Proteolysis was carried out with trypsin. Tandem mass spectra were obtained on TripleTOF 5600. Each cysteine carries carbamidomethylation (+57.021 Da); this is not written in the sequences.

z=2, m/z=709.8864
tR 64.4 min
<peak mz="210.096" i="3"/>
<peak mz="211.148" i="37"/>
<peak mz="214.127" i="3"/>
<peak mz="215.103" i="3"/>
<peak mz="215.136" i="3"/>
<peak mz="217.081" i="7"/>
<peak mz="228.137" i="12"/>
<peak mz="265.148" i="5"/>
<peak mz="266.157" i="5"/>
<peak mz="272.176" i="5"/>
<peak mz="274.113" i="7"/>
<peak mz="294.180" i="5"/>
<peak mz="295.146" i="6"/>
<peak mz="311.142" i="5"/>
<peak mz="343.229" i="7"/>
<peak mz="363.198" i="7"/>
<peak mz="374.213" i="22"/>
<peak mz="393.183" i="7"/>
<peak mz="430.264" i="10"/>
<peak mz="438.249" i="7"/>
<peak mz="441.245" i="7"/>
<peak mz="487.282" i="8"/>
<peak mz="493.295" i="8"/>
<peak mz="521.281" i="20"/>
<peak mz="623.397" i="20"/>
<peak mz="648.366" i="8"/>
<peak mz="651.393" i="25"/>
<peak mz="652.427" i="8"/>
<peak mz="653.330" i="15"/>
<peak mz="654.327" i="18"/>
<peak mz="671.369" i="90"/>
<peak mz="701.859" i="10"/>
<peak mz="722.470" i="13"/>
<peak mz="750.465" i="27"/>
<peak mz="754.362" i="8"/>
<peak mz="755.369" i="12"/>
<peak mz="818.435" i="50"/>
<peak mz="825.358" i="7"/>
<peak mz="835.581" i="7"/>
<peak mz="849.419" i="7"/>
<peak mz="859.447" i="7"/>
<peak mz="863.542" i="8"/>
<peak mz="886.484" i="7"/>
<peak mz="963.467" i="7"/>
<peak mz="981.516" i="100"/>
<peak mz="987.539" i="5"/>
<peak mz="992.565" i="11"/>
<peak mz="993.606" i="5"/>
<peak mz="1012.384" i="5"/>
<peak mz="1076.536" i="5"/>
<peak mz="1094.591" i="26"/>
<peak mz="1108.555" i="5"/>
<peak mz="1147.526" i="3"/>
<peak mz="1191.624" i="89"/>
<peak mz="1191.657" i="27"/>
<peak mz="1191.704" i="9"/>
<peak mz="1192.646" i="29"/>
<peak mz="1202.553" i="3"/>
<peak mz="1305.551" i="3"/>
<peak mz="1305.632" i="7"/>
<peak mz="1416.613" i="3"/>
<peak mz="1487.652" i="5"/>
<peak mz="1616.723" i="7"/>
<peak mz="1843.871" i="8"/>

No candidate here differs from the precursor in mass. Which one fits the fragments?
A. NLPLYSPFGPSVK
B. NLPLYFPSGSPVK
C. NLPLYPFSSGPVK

B fits best. Ion matches (b and y): 7 for A, 10 for B and 8 for C.

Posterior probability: 99%
Ion assignments: 343.23: y3 | 430.26: y4 | 487.28: y5 | 671.37: y7 | 818.44: y8 | 981.52: y9 | 1094.59: y10 | 1191.66: y11 | 228.14: b2 | 1076.54: b10